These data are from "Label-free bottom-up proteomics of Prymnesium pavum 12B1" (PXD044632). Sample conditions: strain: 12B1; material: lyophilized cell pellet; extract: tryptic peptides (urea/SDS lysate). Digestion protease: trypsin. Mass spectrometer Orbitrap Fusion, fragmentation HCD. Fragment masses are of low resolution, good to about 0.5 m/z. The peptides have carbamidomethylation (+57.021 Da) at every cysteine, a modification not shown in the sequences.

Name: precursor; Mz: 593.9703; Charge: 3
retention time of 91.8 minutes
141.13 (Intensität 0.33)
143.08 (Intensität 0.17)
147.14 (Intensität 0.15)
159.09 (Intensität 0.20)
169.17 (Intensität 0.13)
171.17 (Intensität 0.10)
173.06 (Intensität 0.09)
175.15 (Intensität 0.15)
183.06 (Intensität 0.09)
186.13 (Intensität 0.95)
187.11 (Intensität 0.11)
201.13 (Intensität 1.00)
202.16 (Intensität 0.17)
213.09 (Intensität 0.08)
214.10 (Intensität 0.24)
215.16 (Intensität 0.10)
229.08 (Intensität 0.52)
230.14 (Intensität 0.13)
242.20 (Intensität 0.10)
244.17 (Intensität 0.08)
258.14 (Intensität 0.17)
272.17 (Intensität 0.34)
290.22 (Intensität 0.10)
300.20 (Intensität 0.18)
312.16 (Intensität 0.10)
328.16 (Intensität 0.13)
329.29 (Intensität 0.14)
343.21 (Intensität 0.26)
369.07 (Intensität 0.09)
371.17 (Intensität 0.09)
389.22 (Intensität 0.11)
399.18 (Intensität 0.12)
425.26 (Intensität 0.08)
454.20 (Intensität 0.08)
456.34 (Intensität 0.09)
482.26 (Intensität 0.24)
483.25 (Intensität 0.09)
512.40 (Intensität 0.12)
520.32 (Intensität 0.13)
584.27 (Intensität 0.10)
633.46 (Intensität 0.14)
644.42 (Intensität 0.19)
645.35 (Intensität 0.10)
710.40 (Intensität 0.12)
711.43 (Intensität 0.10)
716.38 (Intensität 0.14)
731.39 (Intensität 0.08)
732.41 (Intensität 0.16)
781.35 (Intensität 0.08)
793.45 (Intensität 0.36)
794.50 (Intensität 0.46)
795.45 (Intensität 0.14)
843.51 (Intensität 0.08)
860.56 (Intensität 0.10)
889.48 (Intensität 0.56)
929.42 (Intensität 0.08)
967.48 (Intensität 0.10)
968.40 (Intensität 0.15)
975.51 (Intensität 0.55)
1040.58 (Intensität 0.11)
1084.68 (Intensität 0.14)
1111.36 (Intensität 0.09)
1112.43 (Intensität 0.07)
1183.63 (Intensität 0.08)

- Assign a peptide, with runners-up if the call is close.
  DIVAAEAADMPLASLHR, probability 0.99

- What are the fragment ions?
  175.15 → y1
201.13 → a2
213.09 → y3++
229.08 → b2
300.20 → a3 or b6++
312.16 → y2
328.16 → b3
399.18 → b4
425.26 → y3
512.40 → y4
520.32 → y9++
793.45 → y7
794.50 → b16-H2O++
1084.68 → b11

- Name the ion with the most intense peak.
  m/z 201.13 is labelled a2, which refers to the first 2 residues (DI), charge 1+, minus CO.

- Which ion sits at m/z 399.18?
  m/z 399.18 = b4; the first 4 residues (DIVA), charge 1+.

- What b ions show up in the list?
  b2, b3, b4 and b11.

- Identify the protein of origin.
  4-hydroxy-tetrahydrodipicolinate synthase (AB1Y20_006265, A0AB34J250), residues 266 to 282.